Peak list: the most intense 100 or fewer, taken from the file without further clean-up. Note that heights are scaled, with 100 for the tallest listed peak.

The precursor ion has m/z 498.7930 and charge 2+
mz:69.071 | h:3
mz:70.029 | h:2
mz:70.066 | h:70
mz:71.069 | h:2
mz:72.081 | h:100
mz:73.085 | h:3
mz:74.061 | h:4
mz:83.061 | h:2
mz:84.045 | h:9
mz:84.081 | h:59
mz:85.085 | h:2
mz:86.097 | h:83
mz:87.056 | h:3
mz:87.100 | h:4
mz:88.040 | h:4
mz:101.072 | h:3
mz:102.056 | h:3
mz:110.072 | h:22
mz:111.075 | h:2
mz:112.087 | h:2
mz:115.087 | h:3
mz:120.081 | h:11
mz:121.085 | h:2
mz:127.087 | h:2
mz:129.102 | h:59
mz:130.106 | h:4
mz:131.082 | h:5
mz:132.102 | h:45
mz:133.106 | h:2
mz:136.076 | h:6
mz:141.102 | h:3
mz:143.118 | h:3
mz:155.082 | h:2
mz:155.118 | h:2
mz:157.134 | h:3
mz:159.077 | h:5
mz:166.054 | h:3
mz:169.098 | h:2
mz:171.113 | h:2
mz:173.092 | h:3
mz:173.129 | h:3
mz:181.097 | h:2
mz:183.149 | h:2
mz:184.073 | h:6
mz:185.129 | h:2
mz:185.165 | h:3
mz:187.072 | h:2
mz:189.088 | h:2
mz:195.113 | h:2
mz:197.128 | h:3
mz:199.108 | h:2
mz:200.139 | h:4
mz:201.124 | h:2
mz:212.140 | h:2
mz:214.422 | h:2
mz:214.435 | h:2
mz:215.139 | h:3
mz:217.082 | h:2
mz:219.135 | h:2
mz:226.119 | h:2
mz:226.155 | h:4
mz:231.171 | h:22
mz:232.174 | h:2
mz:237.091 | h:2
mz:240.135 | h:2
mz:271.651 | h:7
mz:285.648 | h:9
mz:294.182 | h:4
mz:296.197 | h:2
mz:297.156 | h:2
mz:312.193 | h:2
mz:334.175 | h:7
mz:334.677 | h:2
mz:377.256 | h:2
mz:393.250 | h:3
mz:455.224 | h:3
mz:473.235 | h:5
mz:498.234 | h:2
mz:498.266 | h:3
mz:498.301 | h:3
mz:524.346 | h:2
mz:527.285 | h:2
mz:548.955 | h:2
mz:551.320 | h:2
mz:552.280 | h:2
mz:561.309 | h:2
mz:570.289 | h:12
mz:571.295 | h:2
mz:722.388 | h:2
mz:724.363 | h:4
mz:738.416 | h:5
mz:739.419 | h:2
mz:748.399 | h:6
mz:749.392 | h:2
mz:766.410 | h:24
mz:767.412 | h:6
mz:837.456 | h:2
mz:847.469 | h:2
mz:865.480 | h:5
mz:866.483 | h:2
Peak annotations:
132.102	y1 +I
231.171	y2 +V
524.346	y5 +PPV
473.235	b4
570.289	b5 +P
285.648	b5++
334.175	b6++ +P
766.410	b7 +V
865.480	b8 +V
240.135	b2-H2O
455.224	b4-H2O
552.280	b5-H2O
748.399	b7-H2O
847.469	b8-H2O
738.416	a7
171.113	int(TP-CO)
181.097	int(TP-H2O)
195.113	int(PP)
197.128	int(PV)
199.108	int(TP)
294.182	int(PPV)
296.197	int(PVV)
393.250	int(PPVV)
70.066	Imm-P
72.081	Imm-V
74.061	Imm-T
84.045	Imm-E-H2O
84.081	Imm-K-NH3
86.097	Imm-L/I
87.056	Imm-N
102.056	Imm-E
71.069	Imm-P isotope
73.085	Imm-V isotope
85.085	Imm-K-NH3 isotope
87.100	Imm-L/I isotope
133.106	y1 isotope
232.174	y2 isotope
334.677	b6++ isotope
571.295	b5 isotope
739.419	a7 isotope
767.412	b7 isotope
866.483	b8 isotope
Proposed sequence: KENTPPVVI
Chance of being right: 0.99
Other candidates: n/a
Modified residues: none | Molecular formula: C45H77N11O14 | Calculated monoisotopic mass: 995.5651 Da | Explained intensity: 69% | Cleavages seen: 5 of 8 | Precursor neutral mass: 995.571 Da | Order taken from the database: K1-T4

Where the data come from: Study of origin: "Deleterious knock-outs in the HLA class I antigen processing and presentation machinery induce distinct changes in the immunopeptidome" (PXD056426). Sample species: Homo sapiens. Recorded for this sample: strain: HAP1; material: cultured cells; extract: HLA class I immunopeptides (W6/32 immunoprecipitation). Peptides analyzed as is, no protease digest. Instrument used: Q Exactive HF. Fragmentation used: HCD.